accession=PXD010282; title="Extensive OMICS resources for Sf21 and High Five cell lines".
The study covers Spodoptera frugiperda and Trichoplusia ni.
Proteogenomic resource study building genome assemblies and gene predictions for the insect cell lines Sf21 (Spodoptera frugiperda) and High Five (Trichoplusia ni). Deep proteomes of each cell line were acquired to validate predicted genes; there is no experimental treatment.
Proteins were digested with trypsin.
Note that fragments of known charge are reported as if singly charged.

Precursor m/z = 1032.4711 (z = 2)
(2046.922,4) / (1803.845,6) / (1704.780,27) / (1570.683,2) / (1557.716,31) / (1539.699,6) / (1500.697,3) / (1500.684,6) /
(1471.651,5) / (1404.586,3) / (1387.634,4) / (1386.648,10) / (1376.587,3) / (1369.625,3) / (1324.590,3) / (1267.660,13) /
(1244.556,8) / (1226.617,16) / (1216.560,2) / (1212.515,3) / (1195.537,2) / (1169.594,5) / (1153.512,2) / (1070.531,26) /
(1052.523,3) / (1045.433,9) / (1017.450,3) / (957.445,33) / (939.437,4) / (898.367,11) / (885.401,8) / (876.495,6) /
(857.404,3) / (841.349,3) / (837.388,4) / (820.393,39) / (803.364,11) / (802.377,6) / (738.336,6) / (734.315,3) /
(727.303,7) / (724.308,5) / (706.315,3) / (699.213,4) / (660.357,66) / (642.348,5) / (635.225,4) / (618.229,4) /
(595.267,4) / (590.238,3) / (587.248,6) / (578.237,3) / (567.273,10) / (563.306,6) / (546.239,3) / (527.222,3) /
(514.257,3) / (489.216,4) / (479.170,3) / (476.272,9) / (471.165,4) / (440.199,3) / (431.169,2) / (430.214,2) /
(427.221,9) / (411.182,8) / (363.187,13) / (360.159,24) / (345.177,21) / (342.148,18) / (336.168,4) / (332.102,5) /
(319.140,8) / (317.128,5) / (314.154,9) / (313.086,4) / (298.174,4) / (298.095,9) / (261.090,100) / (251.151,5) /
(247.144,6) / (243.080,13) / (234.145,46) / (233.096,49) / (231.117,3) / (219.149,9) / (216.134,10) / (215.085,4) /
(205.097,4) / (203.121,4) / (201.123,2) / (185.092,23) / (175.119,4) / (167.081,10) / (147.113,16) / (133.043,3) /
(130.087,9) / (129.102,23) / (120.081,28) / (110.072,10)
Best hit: EMVFGNC(cam)GVLHC(cam)PSLESK
Confidence: 0.99
Modified residues: carbamidomethylation on C7 and carbamidomethylation on C12
Intensity explained: 81%
Backbone bonds with an ion: 16 of 17
Order not fixed by the main ion series: E1-M2
What each peak is: 147.113 -> y1 | 234.145 -> y2 | 363.187 -> y3 | 476.272 -> y4 | 563.306 -> y5 | 660.357 -> y6 | 820.393 -> y7 | 957.445 -> y8 | 1070.531 -> y9 | 1169.594 -> y10 | 1226.617 -> y11 | 1386.648 -> y12 | 1500.697 -> y13 | 1557.716 -> y14 | 1704.780 -> y15 | 1803.845 -> y16 | 261.090 -> b2 | 360.159 -> b3 | 1244.556 -> b11 | 1404.586 -> b12 | 129.102 -> y1-H2O | 130.087 -> y1-NH3 | 216.134 -> y2-H2O | 345.177 -> y3-H2O | 642.348 -> y6-H2O | 802.377 -> y7-H2O | 803.364 -> y7-NH3 | 939.437 -> y8-H2O | 1052.523 -> y9-H2O | 1369.625 -> y12-NH3 | 1539.699 -> y14-H2O | 243.080 -> b2-H2O | 342.148 -> b3-H2O | 489.216 -> b4-H2O | 546.239 -> b5-H2O | 233.096 -> a2 | 1216.560 -> a11 | 1376.587 -> a12 | 167.081 -> internal PS-H2O | 185.092 -> internal PS | 201.123 -> internal SL | 203.121 -> internal MV-CO | 205.097 -> internal FG | 219.149 -> internal VF-CO | 231.117 -> internal MV | 247.144 -> internal VF | 251.151 -> internal LH | 298.095 -> internal HC(cam) | 298.174 -> internal PSL | 317.128 -> internal C(cam)GV | 319.140 -> internal FGN | 332.102 -> internal GNC(cam) | 411.182 -> internal LHC(cam) | 427.221 -> internal PSLE | 430.214 -> internal C(cam)GVL | 431.169 -> internal NC(cam)GV | 479.170 -> internal FGNC(cam) | 110.072 -> Imm-H | 120.081 -> Imm-F | 133.043 -> Imm-C(cam)